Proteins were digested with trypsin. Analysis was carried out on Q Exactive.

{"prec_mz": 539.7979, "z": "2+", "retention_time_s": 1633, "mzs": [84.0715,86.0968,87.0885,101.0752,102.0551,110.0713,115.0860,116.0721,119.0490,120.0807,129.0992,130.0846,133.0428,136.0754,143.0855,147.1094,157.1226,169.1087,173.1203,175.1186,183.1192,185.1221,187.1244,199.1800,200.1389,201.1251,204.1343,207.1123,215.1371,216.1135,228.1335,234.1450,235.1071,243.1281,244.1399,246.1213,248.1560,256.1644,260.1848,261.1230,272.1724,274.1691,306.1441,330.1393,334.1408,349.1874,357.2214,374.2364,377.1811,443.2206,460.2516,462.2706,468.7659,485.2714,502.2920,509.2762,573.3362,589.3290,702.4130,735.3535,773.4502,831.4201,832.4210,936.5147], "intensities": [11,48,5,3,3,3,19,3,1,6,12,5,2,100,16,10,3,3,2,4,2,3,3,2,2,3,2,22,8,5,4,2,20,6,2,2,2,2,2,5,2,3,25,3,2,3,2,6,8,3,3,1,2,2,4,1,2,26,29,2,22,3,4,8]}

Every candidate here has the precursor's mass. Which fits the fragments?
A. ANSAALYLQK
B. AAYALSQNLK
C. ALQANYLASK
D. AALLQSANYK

Answer: B
Matched b and y ions per candidate: 0 for A, 8 for B, 1 for C and 3 for D.

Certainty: 99%
Assignments:
* 374.2364 = y3
* 502.2920 = y4
* 589.3290 = y5
* 702.4130 = y6
* 773.4502 = y7
* 936.5147 = y8
* 306.1441 = b3
* 377.1811 = b4
* 130.0846 = y1-NH3
* 485.2714 = y4-NH3
* 460.2516 = y8-NH3^2+
* 115.0860 = a2
* 349.1874 = a4
* 200.1389 = internal NL-CO
* 201.1251 = internal LS
* 207.1123 = internal AY-CO
* 228.1335 = internal NL
* 235.1071 = internal AY
* 330.1393 = internal SQN
* 443.2206 = internal LSQN
* 86.0968 = imm L/I
* 136.0754 = imm Y